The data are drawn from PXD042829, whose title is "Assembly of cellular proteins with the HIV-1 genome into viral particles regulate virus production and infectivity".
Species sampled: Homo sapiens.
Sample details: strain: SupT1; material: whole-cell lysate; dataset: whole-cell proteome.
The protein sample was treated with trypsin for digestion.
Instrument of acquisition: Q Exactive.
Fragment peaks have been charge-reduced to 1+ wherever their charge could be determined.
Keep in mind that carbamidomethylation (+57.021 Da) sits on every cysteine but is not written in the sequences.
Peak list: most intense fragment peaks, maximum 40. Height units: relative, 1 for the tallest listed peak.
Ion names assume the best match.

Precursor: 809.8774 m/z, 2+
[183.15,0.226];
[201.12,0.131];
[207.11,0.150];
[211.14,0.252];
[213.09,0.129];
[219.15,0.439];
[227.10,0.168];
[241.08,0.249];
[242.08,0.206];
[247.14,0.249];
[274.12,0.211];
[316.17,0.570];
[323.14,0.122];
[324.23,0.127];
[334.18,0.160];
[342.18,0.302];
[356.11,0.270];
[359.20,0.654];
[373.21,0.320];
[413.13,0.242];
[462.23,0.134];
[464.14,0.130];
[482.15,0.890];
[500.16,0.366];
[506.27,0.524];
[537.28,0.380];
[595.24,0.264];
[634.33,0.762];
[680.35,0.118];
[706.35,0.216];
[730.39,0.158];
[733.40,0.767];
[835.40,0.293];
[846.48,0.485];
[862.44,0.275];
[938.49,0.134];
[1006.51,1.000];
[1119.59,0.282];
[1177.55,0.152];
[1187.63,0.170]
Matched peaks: [(1006.51, "y(8)"), (482.15, "b(5)-H2O"), (733.40, "y(6)"), (634.33, "y(5)"), (359.20, "y(3)"), (506.27, "y(4)"), (846.48, "y(7)"), (500.16, "b(5)"), (342.18, "y(3)-NH3"), (1119.59, "y(9)"), (356.11, "b(3)"), (595.24, "b(6)-H2O"), (241.08, "b(2)"), (413.13, "b(4)"), (274.12, "internal-LC"), (201.12, "internal-SL"), (213.09, "a(2)")]
Match: [Gln->pyro-Glu]-QEDGSLCLVQFPSR [0.99]
Theoretical neutral mass: 1617.7457 Da
Precursor mass error: -3.4 ppm
Cleavages seen: 10 of 13
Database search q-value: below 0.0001
Protein's organism: Homo sapiens